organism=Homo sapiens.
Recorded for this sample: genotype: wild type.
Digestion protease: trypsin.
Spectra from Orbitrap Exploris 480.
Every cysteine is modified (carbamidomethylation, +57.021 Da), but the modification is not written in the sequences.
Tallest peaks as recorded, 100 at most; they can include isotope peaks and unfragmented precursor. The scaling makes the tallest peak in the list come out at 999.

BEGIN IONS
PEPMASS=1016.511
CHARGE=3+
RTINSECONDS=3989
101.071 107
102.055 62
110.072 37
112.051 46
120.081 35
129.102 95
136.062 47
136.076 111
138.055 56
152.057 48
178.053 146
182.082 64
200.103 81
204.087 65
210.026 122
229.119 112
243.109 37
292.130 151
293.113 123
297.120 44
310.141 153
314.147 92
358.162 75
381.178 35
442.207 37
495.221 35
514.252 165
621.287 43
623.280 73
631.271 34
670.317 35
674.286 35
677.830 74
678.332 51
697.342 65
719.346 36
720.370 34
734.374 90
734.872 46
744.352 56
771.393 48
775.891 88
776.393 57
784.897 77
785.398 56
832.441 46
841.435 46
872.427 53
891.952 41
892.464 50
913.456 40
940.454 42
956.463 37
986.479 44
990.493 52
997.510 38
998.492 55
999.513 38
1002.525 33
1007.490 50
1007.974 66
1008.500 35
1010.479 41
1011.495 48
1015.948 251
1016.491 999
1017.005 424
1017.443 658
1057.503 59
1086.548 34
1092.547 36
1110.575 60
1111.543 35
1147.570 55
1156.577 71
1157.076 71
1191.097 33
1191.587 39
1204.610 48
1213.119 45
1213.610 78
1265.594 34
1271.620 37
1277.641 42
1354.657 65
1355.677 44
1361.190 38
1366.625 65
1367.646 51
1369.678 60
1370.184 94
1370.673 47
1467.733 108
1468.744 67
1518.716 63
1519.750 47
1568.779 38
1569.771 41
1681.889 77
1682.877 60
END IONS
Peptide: IDEPLEGSEDRIITITGTQDQIQNAQY
Assignment confidence: confident, 99%
Mods: none
Theoretical neutral mass: 3046.4731 Da
Intensity explained: 37%
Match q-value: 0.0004
Protein: Heterogeneous nuclear ribonucleoprotein K (HNRNPK, P61978)
Organism: Homo sapiens
Annotated peaks:
y1 182.082
y2 310.141
y3 381.178
y4 495.221
y5 623.280
y12 1366.625
y20²⁺ 1147.570
b2 229.119
b3 358.162
b6 697.342
b11²⁺ 621.287
b12 1354.657
b12²⁺ 677.830
b13 1467.733
b13²⁺ 734.374
b14 1568.779
b14²⁺ 784.897
b15²⁺ 841.435
b20²⁺ 1092.547
b21²⁺ 1156.577
b22²⁺ 1213.119
b25²⁺ 1369.678
y2-H2O 292.130
y2-NH3 293.113
y6-NH3 719.346
b14-H2O²⁺ 775.891
b15-H2O²⁺ 832.441
b22-NH3²⁺ 1204.610
int. AQ 200.103
int. QN 243.109
int. QNA 314.147
int. QNAQ 442.207
Q immonium 101.071
E immonium 102.055
Y immonium 136.076
b12²⁺+i 678.332
b13²⁺+i 734.872
b14-H2O²⁺+i 776.393
b14²⁺+i 785.398
b21²⁺+i 1157.076
b25²⁺+i 1370.184
b13+i 1468.744
b14+i 1569.771